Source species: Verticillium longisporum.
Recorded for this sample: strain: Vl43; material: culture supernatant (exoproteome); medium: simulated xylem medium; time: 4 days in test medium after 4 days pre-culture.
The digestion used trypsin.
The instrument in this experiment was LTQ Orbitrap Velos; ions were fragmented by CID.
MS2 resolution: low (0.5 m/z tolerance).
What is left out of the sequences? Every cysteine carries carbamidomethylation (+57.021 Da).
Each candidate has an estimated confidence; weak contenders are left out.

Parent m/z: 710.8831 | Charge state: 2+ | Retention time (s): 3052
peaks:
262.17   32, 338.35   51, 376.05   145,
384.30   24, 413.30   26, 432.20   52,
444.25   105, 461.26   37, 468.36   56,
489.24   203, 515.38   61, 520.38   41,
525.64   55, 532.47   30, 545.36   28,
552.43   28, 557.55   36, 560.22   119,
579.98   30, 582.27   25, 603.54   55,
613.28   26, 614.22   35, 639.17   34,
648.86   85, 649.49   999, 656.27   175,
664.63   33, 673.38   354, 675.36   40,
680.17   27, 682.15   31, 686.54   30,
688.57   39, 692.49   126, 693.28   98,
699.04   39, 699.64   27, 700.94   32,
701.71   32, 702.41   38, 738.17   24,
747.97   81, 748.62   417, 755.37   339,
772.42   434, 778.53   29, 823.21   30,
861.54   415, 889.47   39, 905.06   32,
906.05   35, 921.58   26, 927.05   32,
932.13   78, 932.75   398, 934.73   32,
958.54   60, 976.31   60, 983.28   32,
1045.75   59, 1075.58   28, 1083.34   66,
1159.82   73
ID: NFNIALVPVDYR
Posterior probability: 99%
Modified residues: none
Chemical formula: C66H101N17O18
Calculated monoisotopic mass: 1419.7510 Da
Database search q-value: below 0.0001
Precursor neutral mass: 1419.752 Da
Peak assignments: 649.49 is y5, 772.42 is b7, 748.62 is y6, 861.54 is y7, 932.75 is y8, 673.38 is b6, 755.37 is b7-NH3, 489.24 is b4, 656.27 is b6-NH3, 376.05 is b3, 560.22 is b5, 1045.75 is y9, 338.35 is y2, 461.26 is a4, 262.17 is b2, 552.43 is y4